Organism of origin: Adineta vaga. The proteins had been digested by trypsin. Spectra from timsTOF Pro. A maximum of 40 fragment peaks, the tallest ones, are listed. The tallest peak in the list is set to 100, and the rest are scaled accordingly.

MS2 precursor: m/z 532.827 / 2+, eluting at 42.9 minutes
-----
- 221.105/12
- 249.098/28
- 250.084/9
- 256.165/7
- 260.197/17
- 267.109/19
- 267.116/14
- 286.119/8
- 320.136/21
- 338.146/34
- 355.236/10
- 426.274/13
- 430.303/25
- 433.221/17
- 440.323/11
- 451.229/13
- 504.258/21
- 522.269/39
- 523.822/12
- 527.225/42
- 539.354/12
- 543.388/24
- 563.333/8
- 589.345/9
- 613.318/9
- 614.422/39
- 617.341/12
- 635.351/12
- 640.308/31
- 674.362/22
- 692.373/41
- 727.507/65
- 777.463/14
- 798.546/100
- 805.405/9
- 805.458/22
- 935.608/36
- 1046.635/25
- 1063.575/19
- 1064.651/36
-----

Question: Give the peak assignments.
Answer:
mz,ion
260.197,y2
430.303,y4
543.388,y5
614.422,y6
727.507,y7
798.546,y8
935.608,y9
267.109,b2
338.146,b3
451.229,b4
522.269,b5
635.351,b6
692.373,b7
805.458,b8
249.098,b2-H2O
320.136,b3-H2O
433.221,b4-H2O
504.258,b5-H2O
617.341,b6-H2O
674.362,b7-H2O
777.463,a8
523.822,p-H2O++
1064.651,p
256.165,ALA internal
355.236,LAIG internal

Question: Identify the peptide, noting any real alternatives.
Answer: EHALAIGLLK
Conf.: secure

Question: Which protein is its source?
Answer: PUA domain-containing protein (EDS130_LOCUS9462, A0A816CIR3, Adineta ricciae), residues 142 to 151 (not unique: other genes encoding it, 4).